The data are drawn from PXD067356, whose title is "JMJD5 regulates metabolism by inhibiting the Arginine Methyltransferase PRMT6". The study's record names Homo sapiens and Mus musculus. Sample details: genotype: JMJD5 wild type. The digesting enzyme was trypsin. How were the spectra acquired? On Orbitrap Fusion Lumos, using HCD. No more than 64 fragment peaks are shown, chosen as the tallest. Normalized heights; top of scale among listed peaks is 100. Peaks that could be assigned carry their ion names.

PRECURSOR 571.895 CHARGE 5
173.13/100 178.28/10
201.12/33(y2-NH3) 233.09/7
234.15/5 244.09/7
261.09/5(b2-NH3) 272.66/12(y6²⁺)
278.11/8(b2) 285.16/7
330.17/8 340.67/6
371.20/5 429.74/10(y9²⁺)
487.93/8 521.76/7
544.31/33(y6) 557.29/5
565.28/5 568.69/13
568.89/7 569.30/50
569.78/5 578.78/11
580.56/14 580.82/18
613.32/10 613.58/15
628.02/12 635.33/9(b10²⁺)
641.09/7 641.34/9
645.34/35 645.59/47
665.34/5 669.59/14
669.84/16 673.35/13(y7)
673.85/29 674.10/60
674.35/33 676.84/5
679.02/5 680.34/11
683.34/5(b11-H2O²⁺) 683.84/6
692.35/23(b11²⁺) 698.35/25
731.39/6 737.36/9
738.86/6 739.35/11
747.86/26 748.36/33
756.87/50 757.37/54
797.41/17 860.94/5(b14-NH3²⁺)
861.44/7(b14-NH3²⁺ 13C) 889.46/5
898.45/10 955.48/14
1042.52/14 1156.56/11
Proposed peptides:
1) YNQMPVRHSRNLQLMEGKEPATGAK (90%)
Elemental formula: C121H199N39O37S2 | Monoisotopic mass: 2854.4331 Da | Bonds covered: 6 of 24 | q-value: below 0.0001 | Species: Homo sapiens | Precursor neutral mass: 2854.439 Da
Apparently also in the isolation window: SLENLNSGTVEPTHSK [z=3] - y2 (234.15), b3 (330.17), y3 (371.20), b5 (557.29), y5 (569.30), y6 (698.35), y7 (797.41), y9 (955.48), y10 (1042.52), y11 (1156.56)